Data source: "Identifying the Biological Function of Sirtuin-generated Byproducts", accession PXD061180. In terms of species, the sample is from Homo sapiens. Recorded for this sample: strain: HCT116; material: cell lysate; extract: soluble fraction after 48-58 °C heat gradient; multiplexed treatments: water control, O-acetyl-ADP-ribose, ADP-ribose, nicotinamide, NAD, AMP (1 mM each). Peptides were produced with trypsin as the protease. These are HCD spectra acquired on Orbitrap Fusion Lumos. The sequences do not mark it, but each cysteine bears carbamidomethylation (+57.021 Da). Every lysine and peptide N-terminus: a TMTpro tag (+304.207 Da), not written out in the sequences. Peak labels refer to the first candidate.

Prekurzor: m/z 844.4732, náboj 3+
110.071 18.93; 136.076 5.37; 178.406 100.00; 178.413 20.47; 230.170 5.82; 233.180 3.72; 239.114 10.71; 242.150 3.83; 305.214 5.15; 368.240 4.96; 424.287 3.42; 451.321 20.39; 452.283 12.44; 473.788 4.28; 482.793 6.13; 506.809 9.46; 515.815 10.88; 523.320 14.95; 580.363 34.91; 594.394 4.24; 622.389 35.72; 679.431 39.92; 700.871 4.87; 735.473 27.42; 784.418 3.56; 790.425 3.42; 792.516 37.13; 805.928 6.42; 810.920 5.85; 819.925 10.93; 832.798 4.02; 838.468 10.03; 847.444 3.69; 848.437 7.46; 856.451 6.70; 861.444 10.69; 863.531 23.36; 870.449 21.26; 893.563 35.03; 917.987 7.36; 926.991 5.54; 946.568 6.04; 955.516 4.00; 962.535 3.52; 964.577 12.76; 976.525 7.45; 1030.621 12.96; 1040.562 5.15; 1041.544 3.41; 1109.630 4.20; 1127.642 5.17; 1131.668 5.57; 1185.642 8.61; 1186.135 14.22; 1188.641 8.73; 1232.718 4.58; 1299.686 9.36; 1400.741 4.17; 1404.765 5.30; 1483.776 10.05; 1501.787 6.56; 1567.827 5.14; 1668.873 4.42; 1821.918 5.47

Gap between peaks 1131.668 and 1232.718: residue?
The interval measures 101.050 and matches threonine (T), residue mass 101.048.

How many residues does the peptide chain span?
17 residues in total.

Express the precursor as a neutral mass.
2530.398 Da, where the mass equals 3 times (m/z − 1.00728).

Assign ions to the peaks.
y3+ = 679.431 | y4+ = 792.516 | b3+ = 622.389 | y5+ = 893.563 | y2+ = 580.363 | b4+ = 735.473 | b5+ = 863.531 | b13++ = 870.449 | y1+ = 451.321 | immonium H = 110.071 | b2+ = 523.320 | y6+ = 1030.621 | b6+ = 964.577 | b1+ = 452.283 | b12++ = 819.925 | y6++ = 515.815 | TH internal = 239.114 | b13-H2O++ = 861.444 | b11-H2O+ = 1483.776 | precursor-H2O+++ = 838.468 | y6-H2O++ = 506.809 | b9+ = 1299.686 | b15++ = 976.525 | b14-H2O++ = 917.987 | b11+ = 1501.787 | b6-H2O+ = 946.568 | b12-H2O++ = 810.920 | y7+ = 1131.668 | b14++ = 926.991 | immonium Y = 136.076 | y10+ = 1404.765 | b7+ = 1127.642 | tag ion = 305.214 | y16++ = 1040.562 | y11+ = 1567.827 | y8+ = 1232.718 | y12+ = 1668.873 | a3+ = 594.394 | b7-H2O+ = 1109.630 | b10+ = 1400.741 | y14++ = 955.516 | LQ internal = 242.150 | y11++ = 784.418 | a1+ = 424.287

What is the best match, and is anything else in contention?
1) FAVLQTYGDTTHTLVEK (near certain, 99%)

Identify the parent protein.
4-hydroxyphenylpyruvate dioxygenase (HPD, P32754), residues 133 to 149.

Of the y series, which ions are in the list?
y1, y2, y3, y4, y5, y6, y7, y8, y10, y11, y12, y14 and y16.

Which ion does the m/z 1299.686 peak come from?
m/z 1299.686, ion b9+, the first 9 residues (FAVLQTYGD), charge 1+.

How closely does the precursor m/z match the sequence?
+1.9 ppm, based on a calculated m/z of 844.4716.